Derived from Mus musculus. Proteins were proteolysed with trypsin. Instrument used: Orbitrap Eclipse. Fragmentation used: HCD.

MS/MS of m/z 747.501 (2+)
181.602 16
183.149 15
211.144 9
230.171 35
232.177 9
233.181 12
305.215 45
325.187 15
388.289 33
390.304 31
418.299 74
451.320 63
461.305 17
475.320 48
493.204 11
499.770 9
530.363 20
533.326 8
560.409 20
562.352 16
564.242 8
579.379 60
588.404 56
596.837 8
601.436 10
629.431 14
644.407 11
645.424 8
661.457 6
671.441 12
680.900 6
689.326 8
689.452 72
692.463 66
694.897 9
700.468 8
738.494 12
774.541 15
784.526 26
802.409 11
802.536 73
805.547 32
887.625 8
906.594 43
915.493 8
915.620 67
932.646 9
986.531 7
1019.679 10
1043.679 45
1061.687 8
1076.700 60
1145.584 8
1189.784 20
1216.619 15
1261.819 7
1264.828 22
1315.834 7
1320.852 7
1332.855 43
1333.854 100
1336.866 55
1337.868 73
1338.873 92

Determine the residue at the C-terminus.
It is lysine (K).

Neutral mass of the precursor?
1492.987 Da, from (m/z − 1.00728) × 2.

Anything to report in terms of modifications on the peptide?
Modified: yes (a TMTpro tag on the N-terminus and a TMTpro tag on K8).

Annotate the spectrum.
ion	m/z
intact tag	305.215
a1	390.304
b1	418.299
y1	451.320
b2	475.320
a3	560.409
y2-NH3	562.352
y2	579.379
b3	588.404
a4	661.457
b4-H2O	671.441
b4	689.452
y3	692.463
precursor-H2O^2+	738.494
a5	774.541
b5-H2O	784.526
b5	802.536
y4	805.547
a6	887.625
y5	906.594
b6	915.620
y6	1019.679
b7	1043.679
y7	1076.700

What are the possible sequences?
(tmtpro)-LGLTLLQK(tmtpro) 99%

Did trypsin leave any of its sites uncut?
None were missed.

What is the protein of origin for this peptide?
Lactoylglutathione lyase (Glo1, Q9CPU0), residues 53 to 60.